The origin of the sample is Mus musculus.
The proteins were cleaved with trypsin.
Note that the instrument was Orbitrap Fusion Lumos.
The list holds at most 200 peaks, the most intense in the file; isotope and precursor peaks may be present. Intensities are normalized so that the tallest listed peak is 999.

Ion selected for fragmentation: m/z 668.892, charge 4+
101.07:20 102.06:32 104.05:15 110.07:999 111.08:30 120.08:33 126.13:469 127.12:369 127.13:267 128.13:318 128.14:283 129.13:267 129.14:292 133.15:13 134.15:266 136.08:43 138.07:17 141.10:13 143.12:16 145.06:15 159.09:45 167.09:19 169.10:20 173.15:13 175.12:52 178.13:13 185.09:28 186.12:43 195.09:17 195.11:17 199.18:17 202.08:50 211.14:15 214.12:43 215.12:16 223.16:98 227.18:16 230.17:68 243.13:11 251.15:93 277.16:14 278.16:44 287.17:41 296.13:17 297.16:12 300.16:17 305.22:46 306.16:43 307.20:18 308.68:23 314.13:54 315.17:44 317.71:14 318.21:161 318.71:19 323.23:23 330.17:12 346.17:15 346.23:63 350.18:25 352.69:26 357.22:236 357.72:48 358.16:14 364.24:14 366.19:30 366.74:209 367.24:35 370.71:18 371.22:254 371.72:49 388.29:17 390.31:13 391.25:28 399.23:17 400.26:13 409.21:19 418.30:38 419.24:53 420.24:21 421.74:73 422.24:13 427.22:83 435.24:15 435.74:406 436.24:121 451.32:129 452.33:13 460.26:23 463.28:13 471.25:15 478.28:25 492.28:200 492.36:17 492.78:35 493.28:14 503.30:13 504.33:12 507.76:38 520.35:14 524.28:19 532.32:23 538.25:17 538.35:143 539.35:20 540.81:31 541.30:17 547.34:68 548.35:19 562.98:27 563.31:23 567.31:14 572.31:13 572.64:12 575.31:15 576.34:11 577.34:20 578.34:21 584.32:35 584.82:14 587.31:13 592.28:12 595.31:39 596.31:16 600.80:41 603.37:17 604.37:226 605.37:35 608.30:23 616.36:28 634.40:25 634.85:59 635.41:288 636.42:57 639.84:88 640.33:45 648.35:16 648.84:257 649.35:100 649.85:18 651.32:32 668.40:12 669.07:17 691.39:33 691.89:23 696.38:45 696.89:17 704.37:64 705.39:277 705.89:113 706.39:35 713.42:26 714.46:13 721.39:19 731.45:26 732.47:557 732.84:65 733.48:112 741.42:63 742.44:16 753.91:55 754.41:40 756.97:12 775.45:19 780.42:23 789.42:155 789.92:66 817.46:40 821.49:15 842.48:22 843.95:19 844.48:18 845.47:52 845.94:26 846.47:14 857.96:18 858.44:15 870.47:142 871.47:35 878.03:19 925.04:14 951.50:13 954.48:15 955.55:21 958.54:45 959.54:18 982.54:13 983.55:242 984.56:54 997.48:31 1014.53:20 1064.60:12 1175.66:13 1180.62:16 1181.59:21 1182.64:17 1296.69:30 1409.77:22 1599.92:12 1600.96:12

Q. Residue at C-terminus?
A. Lysine, written K.

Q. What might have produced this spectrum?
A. [+304.2071]-LEGHELPSELPAHLLPPSK[+304.2071]
Estimated confidence: 99%
Competing matches: nothing close

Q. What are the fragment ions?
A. 451.32 y1; 538.35 y2; 635.41 y3; 318.21 y3^2; 732.47 y4; 366.74 y4^2; 418.30 b1; 547.34 b2; 604.37 b3; 741.42 b4; 371.22 b4^2; 870.47 b5; 435.74 b5^2; 983.55 b6; 492.28 b6^2; 540.81 b7^2; 584.32 b8^2; 1296.69 b9; 648.84 b9^2; 1409.77 b10; 705.39 b10^2; 753.91 b11^2; 857.96 b13^2; 572.31 b13^3; 520.35 y2-H2O; 714.46 y4-H2O; 639.84 b9-H2O^2; 696.38 b10-H2O^2; 390.31 a1; 842.48 a5; 955.55 a6; 141.10 int(PA-CO); 167.09 int(GH-CO); 169.10 int(PA); 185.09 int(PS); 195.09 int(GH); 195.11 int(PP); 199.18 int(LL-CO); 211.14 int(LP); 223.16 int(HL-CO); 227.18 int(LL); 243.13 int(EL); 251.15 int(HL); 296.13 int(PSE-H2O); 306.16 int(PAH); 314.13 int(PSE); 330.17 int(SEL); 364.24 int(HLL); 419.24 int(LPAH); 427.22 int(ELPS); 532.32 int(PAHLL); 595.31 int(PSELPA); 102.06 E immonium; 110.07 H immonium; 305.22 cleaved tag; 126.13 reporter; 127.12 reporter; 127.13 reporter; 128.13 reporter; 128.14 reporter; 129.13 reporter; 129.14 reporter; 133.15 reporter; 134.15 reporter; 111.08 H immonium isotope; 318.71 y3^2 isotope; 367.24 y4^2 isotope; 371.72 b4^2 isotope; 420.24 int(LPAH) isotope; 436.24 b5^2 isotope; 492.78 b6^2 isotope; 493.28 b6^2 2nd isotope; 539.35 y2 isotope; 548.35 b2 isotope; 572.64 b13^3 isotope; 584.82 b8^2 isotope; 596.31 int(PSELPA) isotope; 605.37 b3 isotope; 636.42 y3 isotope; 640.33 b9-H2O^2 isotope; 649.35 b9^2 isotope; 649.85 b9^2 2nd isotope; 696.89 b10-H2O^2 isotope; 705.89 b10^2 isotope; 706.39 b10^2 2nd isotope; 871.47 b5 isotope; 984.56 b6 isotope

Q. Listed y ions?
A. y1, y2, y3 and y4.

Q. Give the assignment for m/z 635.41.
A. It is y3 at m/z 635.41: the last 3 residues (PSK), charge 1+.